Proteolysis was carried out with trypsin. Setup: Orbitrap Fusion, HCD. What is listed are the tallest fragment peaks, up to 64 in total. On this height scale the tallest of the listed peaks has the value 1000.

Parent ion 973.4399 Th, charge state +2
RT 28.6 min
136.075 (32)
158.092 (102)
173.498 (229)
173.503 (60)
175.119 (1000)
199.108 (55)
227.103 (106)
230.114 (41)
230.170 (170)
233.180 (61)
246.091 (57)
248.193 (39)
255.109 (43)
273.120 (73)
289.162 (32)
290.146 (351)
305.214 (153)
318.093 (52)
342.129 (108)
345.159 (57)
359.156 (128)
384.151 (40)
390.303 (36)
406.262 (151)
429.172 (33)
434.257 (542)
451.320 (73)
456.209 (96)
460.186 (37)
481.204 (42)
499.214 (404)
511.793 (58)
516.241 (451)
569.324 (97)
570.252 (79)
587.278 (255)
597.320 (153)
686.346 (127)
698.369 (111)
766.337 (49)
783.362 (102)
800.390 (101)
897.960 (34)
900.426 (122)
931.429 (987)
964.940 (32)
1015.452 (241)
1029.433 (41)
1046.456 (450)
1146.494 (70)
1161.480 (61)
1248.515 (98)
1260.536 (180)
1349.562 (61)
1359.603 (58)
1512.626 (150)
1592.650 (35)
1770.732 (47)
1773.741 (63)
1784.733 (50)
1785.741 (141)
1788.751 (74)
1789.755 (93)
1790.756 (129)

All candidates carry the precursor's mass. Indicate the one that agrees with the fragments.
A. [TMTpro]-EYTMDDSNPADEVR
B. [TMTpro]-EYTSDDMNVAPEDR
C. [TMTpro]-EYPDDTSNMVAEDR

Chosen: B ([TMTpro]-EYTSDDMNVAPEDR). Matching the b and y ions to the spectrum gives 11 for A, 20 for B and 6 for C.

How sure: very strong
Assignments: y1 +R at 175.119, y2 +D at 290.146, y4 +PE at 516.241, y5 +A at 587.278, y6 +V at 686.346, y7 +N at 800.390, y8 +M at 931.429, y9 +D at 1046.456, y10 +D at 1161.480, y11 +S at 1248.515, y12 +T at 1349.562, y13 +Y at 1512.626, b1 +[TMTpro]-E at 434.257, b2 +Y at 597.320, b3 +T at 698.369, b5 +SD at 900.426, b6 +D at 1015.452, b7 +M at 1146.494, b8 +N at 1260.536, b9 +V at 1359.603, y1-NH3 at 158.092, y2-NH3 at 273.120, y4-NH3 at 499.214, y5-NH3 at 570.252, y7-NH3 at 783.362, y9-NH3 at 1029.433, a1 at 406.262, a2 at 569.324, internal PE-CO at 199.108, internal PE at 227.103, internal MN at 246.091, internal SDD at 318.093, internal PED at 342.129, internal MNV at 345.159, internal DMNV at 460.186, imm. Y at 136.075, whole tag at 305.214